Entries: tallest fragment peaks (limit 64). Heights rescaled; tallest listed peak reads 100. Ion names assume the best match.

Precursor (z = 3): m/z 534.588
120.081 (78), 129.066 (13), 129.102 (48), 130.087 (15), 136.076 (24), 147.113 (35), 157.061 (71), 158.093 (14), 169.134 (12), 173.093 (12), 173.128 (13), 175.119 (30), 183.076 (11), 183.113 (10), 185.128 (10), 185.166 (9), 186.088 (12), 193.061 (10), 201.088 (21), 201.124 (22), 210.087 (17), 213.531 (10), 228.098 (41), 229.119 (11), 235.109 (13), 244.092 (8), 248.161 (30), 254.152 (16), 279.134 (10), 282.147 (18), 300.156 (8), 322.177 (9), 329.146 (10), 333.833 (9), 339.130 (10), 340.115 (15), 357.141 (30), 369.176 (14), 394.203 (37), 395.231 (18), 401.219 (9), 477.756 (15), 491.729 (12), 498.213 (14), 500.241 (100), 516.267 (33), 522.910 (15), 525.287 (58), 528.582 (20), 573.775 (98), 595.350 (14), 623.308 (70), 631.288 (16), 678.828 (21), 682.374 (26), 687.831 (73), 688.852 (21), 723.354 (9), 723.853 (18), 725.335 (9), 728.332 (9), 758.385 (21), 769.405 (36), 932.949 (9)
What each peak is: 120.081: immonium F, 129.066: a1, 157.061: b1, 158.093: y1-NH3, 173.093: internal AE-CO, 175.119: y1, 183.076: internal AE-H2O, 201.088: internal AE, 201.124: internal EV-CO, 210.087: b2-H2O, 228.098: b2, 229.119: internal EV, 282.147: internal AEV-H2O, 300.156: internal AEV, 329.146: a3, 339.130: b3-H2O, 340.115: b3-NH3, 357.141: b3, 394.203: y6²⁺, 491.729: y8-NH3²⁺, 500.241: y8²⁺, 516.267: y4, 528.582: precursor-H2O³⁺, 573.775: y9²⁺, 623.308: y10²⁺, 631.288: y5, 678.828: y11-H2O²⁺, 687.831: y11²⁺, 723.354: y12²⁺
Suggested sequence: (+27.99)-QAEVFPDRDHFGR
ID confidence: 85%
Other possibilities: none found
PTMs: formylation on the N-terminus
Molecular formula: C70H100N22O22
Theoretical neutral mass: 1600.7383 Da
Intensity explained: 60%
Backbone bonds with an ion: 9 of 12
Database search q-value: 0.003
Taxon: Bos taurus
Residues whose order the peaks leave open: P6-D7, H10-G12

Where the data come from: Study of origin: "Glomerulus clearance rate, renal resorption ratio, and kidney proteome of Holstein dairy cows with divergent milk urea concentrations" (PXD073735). The origin of the sample is Bos taurus. Sample conditions: strain: German Holstein; material: kidney cortex and medulla; medium: total mixed ration, 15% crude protein. Enzyme: trypsin. Tandem mass spectra were obtained on Q Exactive HF.